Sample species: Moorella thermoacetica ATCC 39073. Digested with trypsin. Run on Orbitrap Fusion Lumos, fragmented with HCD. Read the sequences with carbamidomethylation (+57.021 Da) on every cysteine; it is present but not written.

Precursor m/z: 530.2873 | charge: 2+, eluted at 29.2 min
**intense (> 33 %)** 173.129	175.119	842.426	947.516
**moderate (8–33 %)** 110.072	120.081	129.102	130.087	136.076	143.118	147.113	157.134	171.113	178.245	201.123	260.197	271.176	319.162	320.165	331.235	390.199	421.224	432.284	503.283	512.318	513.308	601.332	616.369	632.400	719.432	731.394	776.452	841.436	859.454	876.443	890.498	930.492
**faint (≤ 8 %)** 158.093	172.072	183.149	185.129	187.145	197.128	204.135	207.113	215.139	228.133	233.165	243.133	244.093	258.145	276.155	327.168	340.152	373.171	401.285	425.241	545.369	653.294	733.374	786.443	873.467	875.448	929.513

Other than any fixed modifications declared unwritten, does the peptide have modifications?
No reportable modification.

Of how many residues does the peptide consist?
It has 9 residues.

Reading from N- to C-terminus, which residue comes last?
Lysine, i.e. K.

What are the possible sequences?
{"TVQDLINEK": "99%"}

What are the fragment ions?
129.102 → y1-H2O
130.087 → y1-NH3
147.113 → y1
173.129 → a2
201.123 → b2
258.145 → y2-H2O
276.155 → y2
373.171 → y3-NH3
390.199 → y3
421.224 → y7-H2O^2
503.283 → y4
616.369 → y5
731.394 → y6
841.436 → y7-H2O
842.426 → y7-NH3
859.454 → y7

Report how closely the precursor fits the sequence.
Using the theoretical m/z of 530.2877, one obtains an error of -0.7 ppm.

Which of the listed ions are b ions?
b2.